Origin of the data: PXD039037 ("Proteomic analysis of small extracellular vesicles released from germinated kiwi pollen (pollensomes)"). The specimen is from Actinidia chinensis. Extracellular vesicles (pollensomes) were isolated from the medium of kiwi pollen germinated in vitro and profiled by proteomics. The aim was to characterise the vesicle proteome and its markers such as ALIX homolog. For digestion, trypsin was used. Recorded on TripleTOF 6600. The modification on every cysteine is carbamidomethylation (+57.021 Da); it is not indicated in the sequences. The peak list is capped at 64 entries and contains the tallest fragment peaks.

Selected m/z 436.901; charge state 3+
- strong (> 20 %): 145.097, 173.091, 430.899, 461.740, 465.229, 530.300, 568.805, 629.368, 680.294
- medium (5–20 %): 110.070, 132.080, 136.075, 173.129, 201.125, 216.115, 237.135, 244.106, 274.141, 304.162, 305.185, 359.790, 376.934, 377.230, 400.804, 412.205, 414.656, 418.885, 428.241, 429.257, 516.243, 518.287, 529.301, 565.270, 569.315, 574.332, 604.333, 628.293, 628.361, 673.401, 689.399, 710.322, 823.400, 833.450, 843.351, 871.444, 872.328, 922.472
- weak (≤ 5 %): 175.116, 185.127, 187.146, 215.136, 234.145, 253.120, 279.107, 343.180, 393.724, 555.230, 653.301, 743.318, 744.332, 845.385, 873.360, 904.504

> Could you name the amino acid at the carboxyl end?
Residue: arginine (R).

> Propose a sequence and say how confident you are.
TATLVLGHPDER
Confidence in the match: 99%
Competing matches: none

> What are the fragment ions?
568.805: y10(2+)
430.899: precursor-H2O(3+)
173.091: b2
145.097: a2
461.740: y8(2+)
710.322: y6
518.287: y9(2+)
516.243: y4
304.162: y2
412.205: y7(2+)
823.400: y7
922.472: y8
604.333: y11(2+)
274.141: b3
110.070: H immonium
653.301: y5
175.116: y1
Probably co-isolated: HVPMYDEMASK, 3+, precursor 436.53. Ions: y2 234.145, b2 237.135, b4 465.229, b5 628.293, y6 680.294, b6 743.318, y7 843.351